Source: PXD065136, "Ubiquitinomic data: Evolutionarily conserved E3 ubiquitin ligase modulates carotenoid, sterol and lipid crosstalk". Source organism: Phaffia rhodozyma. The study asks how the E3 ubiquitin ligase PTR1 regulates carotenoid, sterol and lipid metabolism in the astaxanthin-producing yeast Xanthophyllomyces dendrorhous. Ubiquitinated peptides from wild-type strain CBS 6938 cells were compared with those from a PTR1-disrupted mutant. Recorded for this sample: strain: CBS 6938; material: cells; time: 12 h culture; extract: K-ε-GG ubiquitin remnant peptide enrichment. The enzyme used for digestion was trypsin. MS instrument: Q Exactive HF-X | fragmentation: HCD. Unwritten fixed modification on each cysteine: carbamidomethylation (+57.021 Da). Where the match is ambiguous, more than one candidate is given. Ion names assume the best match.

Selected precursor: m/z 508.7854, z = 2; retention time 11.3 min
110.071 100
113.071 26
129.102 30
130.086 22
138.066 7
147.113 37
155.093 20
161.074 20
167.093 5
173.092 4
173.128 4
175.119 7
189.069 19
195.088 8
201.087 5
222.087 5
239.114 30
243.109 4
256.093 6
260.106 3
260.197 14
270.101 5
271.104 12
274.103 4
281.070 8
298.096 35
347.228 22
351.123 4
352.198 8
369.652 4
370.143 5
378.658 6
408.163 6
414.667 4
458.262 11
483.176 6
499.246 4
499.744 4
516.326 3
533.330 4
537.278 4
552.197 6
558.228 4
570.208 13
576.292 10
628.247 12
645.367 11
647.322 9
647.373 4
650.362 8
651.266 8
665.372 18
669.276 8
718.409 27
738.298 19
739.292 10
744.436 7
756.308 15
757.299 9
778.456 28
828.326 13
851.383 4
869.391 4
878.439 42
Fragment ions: {"147.113": "y(1) +K", "665.372": "y(5)", "778.456": "y(6) +L", "458.262": "y(7)^2 +H", "239.114": "b(2) +TH", "352.198": "b(3) +L", "129.102": "y(1)-H2O", "130.086": "y(1)-NH3", "110.071": "imm H"}
Best candidate: THLSQFRK [fairly confident]
PTMs: none
Elemental formula: C45H73N15O12
Monoisotopic mass: 1015.5563 Da
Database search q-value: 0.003
From protein: 40s ribosomal protein s13 (A0A0F7SIP2)
Likely interfering peptide: HCANSVSLK, 2+, precursor 508.25. Ions: y(2) 260.197, b(2) 298.096, y(3) 347.228, b(4) 483.176, y(5) 533.330, b(5) 570.208, y(6) 647.373, b(6) 669.276, y(7) 718.409, b(7) 756.308, b(8) 869.391, y(8) 878.439